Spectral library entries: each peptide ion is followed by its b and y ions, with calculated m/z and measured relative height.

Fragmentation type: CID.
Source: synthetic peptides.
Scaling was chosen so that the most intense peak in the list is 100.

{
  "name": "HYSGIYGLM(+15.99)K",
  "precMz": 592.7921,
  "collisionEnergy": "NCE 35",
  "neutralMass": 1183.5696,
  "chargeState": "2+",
  "mz": [884.455, 301.130, 1047.518, 797.423, 627.317, 891.436, 558.267, 721.330, 1038.471, 294.148, 464.254, 778.352, 388.162, 446.222, 519.739, 524.263, 389.680, 407.232, 740.401],
  "height": [100, 52, 34, 17, 11, 10, 9, 7, 6, 5, 5, 4, 3, 2, 2, 2, 1, 1, 1],
  "label": ["y8", "b2", "y9", "y7", "y5", "b8", "b5", "b6", "b9", "y2", "y4", "b7", "b3", "b8 2+", "b9 2+", "y9 2+", "b7 2+", "y3", "y6"]
}

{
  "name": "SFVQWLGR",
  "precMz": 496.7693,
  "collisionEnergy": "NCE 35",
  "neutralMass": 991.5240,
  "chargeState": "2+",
  "mz": [659.362, 758.431, 531.304, 235.108, 379.719, 232.140, 334.176, 345.224, 761.398, 462.235, 648.314, 453.253, 818.420, 175.119, 330.185],
  "height": [100, 93, 88, 69, 56, 46, 41, 32, 29, 22, 16, 6, 5, 3, 3],
  "label": ["y5", "y6", "y4", "b2", "y6 2+", "y2", "b3", "y3", "b6", "b4", "b5", "y7 2+", "b7", "y1", "y5 2+"]
}

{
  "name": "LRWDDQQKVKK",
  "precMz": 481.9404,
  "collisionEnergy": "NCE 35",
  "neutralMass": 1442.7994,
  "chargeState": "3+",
  "mz": [649.354, 585.307, 686.326, 571.299, 437.261, 379.748, 942.443, 228.640, 407.696, 814.384, 147.113, 502.371, 270.192, 374.276, 535.773, 630.430, 1070.538, 343.666, 275.208, 587.814, 456.272, 471.725, 1169.606, 315.719],
  "height": [100, 86, 83, 63, 40, 26, 13, 10, 10, 10, 8, 8, 7, 7, 7, 7, 7, 6, 4, 4, 3, 3, 2, 1],
  "label": ["b10 2+", "b9 2+", "b5", "b4", "y7 2+", "y6 2+", "b7", "b3 2+", "b6 2+", "b6", "y1", "y4", "b2", "y3", "b8 2+", "y5", "b8", "b5 2+", "y2", "y9 2+", "b3", "b7 2+", "b9", "y5 2+"]
}

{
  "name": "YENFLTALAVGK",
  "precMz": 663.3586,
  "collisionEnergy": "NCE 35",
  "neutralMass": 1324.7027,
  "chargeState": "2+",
  "mz": [1033.604, 772.493, 558.361, 1122.583, 952.477, 374.240, 554.225, 919.561, 487.324, 293.113, 407.156, 768.356, 1023.515, 303.203, 1179.604, 204.134, 517.306, 839.393, 581.827, 1162.647, 460.284, 330.208, 659.409, 279.684],
  "height": [100, 74, 44, 39, 37, 36, 32, 30, 28, 27, 21, 16, 16, 15, 14, 13, 12, 8, 6, 5, 4, 2, 2, 1],
  "label": ["y10", "y8", "y6", "b10", "b8", "y4", "b4", "y9", "y5", "b2", "b3", "b6", "b9", "y3", "b11", "y2", "y10 2+", "b7", "y11 2+", "y11", "y9 2+", "y7 2+", "y7", "y6 2+"]
}

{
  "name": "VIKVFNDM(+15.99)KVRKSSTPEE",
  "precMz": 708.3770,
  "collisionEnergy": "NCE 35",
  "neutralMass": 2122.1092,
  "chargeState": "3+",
  "mz": [955.986, 891.938, 842.404, 875.488, 924.014, 988.535, 654.335, 768.870, 816.461, 374.156, 440.323, 587.392, 673.884, 824.964, 933.464, 580.817, 737.932, 341.255, 475.203, 562.235, 595.834, 649.268, 777.362, 781.448, 1012.528, 516.770, 963.497, 1307.662],
  "height": [100, 92, 72, 31, 31, 31, 27, 20, 15, 13, 13, 7, 7, 6, 6, 4, 4, 3, 3, 3, 3, 3, 3, 3, 3, 1, 1, 1],
  "label": ["y16 2+", "y15 2+", "y14 2+", "b15 2+", "b16 2+", "b17 2+", "y11 2+", "y13 2+", "b7", "y3", "b4", "b5", "b11 2+", "b14 2+", "y8", "y10 2+", "b12 2+", "b3", "y4", "y5", "b10 2+", "y6", "y7", "b13 2+", "y17 2+", "y9 2+", "b8", "y11"]
}

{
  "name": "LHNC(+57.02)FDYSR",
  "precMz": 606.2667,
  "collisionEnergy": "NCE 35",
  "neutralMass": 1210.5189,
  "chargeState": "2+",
  "mz": [961.383, 549.725, 251.150, 425.214, 847.340, 787.319, 687.310, 365.193, 540.241, 525.224, 262.151, 344.158, 672.292, 950.383, 263.116, 1037.415],
  "height": [100, 54, 35, 20, 19, 17, 8, 6, 5, 3, 2, 2, 2, 2, 1, 1],
  "label": ["y7", "y8 2+", "b2", "y3", "y6", "b6", "y5", "b3", "y4", "b4", "y2", "y5 2+", "b5", "b7", "b4 2+", "b8"]
}

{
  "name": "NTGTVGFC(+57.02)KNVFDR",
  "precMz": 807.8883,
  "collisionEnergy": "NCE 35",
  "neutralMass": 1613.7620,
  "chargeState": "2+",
  "mz": [1142.541, 1241.609, 750.867, 938.451, 700.343, 1085.520, 1440.658, 650.326, 621.308, 437.214, 671.832, 778.421, 536.283, 1178.562, 571.774, 290.146, 1325.631, 1399.679, 374.167, 1079.494, 677.325, 473.235, 720.832, 1342.657, 530.257, 540.251, 543.263, 663.319, 965.451],
  "height": [100, 35, 30, 29, 28, 24, 23, 21, 19, 18, 14, 14, 11, 11, 10, 7, 6, 6, 4, 4, 3, 2, 2, 2, 1, 1, 1, 1, 1],
  "label": ["y9", "y10", "y13 2+", "y7", "y12 2+", "y8", "b13", "y5", "y10 2+", "y3", "y11 2+", "y6", "y4", "b11", "y9 2+", "y2", "b12", "y12", "b4", "b10", "b7", "b5", "b13 2+", "y11", "b6", "b10 2+", "y8 2+", "b12 2+", "b9"]
}

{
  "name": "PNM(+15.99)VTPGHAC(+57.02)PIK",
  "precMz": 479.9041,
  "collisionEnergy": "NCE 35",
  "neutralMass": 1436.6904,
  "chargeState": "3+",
  "mz": [458.207, 440.229, 589.758, 613.805, 461.216, 588.317, 646.300, 490.753, 425.697, 541.231, 363.192, 670.826, 879.451, 147.113, 540.287, 212.103, 559.254, 357.250, 359.138, 517.280, 656.307, 391.703, 713.329, 725.376, 782.398, 260.197, 980.498, 294.662],
  "height": [100, 91, 65, 53, 51, 51, 42, 40, 37, 37, 35, 30, 26, 21, 21, 16, 16, 14, 14, 14, 12, 9, 9, 7, 7, 5, 5, 2],
  "label": ["b4", "y8 2+", "b11 2+", "y11 2+", "b9 2+", "y5", "b12 2+", "y9 2+", "b8 2+", "b10 2+", "y6 2+", "y12 2+", "y8", "y1", "y10 2+", "b2", "b5", "y3", "b3", "y4", "b6", "y7 2+", "b7", "y6", "y7", "y2", "y9", "y5 2+"]
}